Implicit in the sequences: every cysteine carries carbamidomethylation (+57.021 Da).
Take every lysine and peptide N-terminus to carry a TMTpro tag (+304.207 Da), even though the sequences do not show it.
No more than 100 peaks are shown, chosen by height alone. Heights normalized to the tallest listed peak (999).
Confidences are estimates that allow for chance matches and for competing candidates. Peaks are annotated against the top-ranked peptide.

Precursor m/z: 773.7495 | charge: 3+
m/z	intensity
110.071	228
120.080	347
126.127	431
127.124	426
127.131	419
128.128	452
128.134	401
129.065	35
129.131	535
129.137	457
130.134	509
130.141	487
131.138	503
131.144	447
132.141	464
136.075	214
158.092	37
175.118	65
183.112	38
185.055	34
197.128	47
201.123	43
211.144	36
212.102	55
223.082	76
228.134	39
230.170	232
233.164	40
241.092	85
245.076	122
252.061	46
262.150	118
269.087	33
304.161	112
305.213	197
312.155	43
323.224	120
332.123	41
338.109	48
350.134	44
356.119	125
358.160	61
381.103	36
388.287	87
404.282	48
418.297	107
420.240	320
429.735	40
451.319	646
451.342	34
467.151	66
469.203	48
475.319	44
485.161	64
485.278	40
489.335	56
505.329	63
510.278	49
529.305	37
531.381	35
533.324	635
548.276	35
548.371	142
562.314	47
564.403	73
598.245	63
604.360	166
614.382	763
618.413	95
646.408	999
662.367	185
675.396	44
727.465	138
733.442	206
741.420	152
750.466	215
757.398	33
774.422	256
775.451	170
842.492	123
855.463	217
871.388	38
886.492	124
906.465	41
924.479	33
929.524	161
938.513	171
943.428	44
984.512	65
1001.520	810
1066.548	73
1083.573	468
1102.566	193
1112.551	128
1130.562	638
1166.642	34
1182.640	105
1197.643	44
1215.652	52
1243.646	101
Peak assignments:
mz,ion
110.07,H immonium
120.08,F immonium
126.13,reporter ion
127.12,reporter ion
127.13,reporter ion
128.13,reporter ion
128.13,reporter ion
129.13,reporter ion
129.14,reporter ion
130.13,reporter ion
130.14,reporter ion
131.14,reporter ion
131.14,reporter ion
132.14,reporter ion
136.08,Y immonium
183.11,internal-IS-18
201.12,internal-IS
223.08,internal-SH(ox)-18
241.09,internal-SH(ox)
245.08,internal-DE
269.09,internal-H(ox)D
305.21,whole tag
332.12,internal-FSD-18
338.11,internal-SH(ox)D-18
350.13,internal-FSD
356.12,internal-SH(ox)D
358.16,internal-DEL
420.24,b1
451.32,y1
469.20,internal-ISH(ox)D
485.16,internal-SH(ox)DE
505.33,a2
533.32,b2
614.38,y2
618.41,a3
646.41,b3
727.47,y3
733.44,b4
842.49,y4
886.49,b5
929.52,y5
1001.52,b6
1102.57,a7
1112.55,b7-18
1130.56,b7
1215.65,a8
1243.65,b8
Ranked matches:
  DLISH(ox)DELFSDIYK | very likely, 90%
Modified residues: oxidation on H5
Molecular formula: C93[13C]14H165N19[15N]4O33
Calculated mass: 2318.2291 Da
Mass error: -1.1 ppm
Explained intensity: 74%
Bonds covered: 13 of 13
Protein: Translationally-controlled tumor protein (Tpt1, P63028)
Protein positions: 6-19
Organism: Mus musculus
Neutral mass: 2318.227 Da

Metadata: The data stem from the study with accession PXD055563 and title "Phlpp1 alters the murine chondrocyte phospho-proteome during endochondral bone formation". Organism(s): Mus musculus. Experimental condition: material: chondrocytes; extract: total protein (unenriched); fraction: 12. Proteins were subjected to digestion with trypsin. Tandem mass spectra were obtained on Orbitrap Fusion Lumos.